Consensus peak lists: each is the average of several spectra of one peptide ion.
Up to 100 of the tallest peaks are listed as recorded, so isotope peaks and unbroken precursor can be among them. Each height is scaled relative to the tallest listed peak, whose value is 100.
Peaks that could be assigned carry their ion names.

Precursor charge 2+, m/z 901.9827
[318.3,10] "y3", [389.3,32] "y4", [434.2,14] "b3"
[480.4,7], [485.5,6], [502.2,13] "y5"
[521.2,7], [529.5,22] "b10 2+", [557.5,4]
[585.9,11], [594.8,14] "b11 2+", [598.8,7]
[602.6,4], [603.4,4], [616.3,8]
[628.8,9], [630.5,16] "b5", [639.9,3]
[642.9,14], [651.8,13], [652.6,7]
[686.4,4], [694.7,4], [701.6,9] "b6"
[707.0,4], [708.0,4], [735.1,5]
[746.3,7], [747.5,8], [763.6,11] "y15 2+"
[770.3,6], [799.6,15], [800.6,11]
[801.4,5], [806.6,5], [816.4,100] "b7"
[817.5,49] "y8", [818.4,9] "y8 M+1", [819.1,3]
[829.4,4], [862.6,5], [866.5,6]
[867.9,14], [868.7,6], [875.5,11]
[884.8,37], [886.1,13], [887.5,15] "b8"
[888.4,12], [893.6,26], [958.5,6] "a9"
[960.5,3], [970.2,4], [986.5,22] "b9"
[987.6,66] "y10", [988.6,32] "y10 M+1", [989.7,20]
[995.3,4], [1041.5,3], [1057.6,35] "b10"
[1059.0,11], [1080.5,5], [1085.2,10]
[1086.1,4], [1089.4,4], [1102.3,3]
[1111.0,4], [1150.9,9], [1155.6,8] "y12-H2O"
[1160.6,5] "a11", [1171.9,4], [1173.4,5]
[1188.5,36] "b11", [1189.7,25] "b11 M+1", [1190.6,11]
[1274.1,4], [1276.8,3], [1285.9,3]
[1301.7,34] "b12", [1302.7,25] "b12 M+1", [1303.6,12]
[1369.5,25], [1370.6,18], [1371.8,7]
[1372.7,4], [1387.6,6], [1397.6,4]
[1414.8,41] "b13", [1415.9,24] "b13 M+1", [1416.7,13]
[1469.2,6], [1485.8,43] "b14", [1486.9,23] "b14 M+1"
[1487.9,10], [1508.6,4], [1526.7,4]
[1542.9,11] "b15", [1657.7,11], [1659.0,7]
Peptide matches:
* NYRPVADAVAMLLAGNK (0.99)
Mods: none; Elemental formula: C79H131N23O23S; Calculated mass: 1801.9509 Da; Matched intensity: 57%; Backbone bonds with an ion: 13 of 16; From protein: RNA polymerase-associated protein RapA (rapA, P60240); Order not shown by the fragments: N1-Y2, P4-V5, N16-K17

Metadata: organism=Escherichia coli. Which fragmentation method? CID. Expect fragment mass errors of up to 0.5 m/z.